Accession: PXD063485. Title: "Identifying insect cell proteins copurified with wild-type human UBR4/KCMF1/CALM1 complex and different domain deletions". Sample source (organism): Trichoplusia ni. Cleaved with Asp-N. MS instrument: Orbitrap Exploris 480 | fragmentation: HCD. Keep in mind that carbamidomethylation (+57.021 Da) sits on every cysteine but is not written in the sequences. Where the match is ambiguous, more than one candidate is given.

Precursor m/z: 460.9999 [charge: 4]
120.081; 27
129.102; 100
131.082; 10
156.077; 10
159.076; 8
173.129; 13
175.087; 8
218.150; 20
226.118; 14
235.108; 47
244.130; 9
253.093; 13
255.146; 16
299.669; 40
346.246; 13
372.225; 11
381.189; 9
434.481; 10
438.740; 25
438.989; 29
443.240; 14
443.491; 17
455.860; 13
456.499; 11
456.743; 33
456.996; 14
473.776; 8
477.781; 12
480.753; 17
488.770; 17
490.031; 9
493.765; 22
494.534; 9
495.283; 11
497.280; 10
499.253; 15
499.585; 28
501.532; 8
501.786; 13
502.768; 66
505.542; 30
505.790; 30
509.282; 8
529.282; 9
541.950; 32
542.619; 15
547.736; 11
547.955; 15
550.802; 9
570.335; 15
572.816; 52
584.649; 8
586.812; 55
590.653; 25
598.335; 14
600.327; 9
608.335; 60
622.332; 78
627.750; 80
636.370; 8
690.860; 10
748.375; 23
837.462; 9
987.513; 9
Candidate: SAYRRAPTTPAAHDKKA
Match probability: 99%
PTMs: none
Elemental formula: C79H129N27O24
Calculated mass: 1839.9704 Da
Mass error: +0.1 ppm
Share of listed intensity explained: 39%
Protein match: 40S ribosomal protein S10 (LOC113508227, A0A7E5X3M5)
Taxon: Trichoplusia ni
Observed mass: 1839.970 Da
Order not shown by the fragments: S1-A2, Y3-T9, P10-A11
Marked peaks:
m/z 218.150: y(2)+
m/z 346.246: y(3)+
m/z 598.335: y(5)+
m/z 299.669: y(5)++
m/z 837.462: y(8)+
m/z 159.076: b(2)+
m/z 502.768: b(9)++
m/z 586.812: b(11)++
m/z 622.332: b(12)++
m/z 690.860: b(13)++
m/z 748.375: b(14)++
m/z 499.253: b(14)+++
m/z 541.950: b(15)+++
m/z 584.649: b(16)+++
m/z 443.240: b(8)-H2O++
m/z 493.765: b(9)-H2O++
m/z 131.082: a(2)+
m/z 456.499: precursor-H2O++++
m/z 456.743: precursor-NH3++++
m/z 372.225: int DKK
m/z 381.189: int HDK
m/z 509.282: int HDKK
m/z 456.996: precursor-NH3++++ 13C
m/z 499.585: b(14)+++ 13C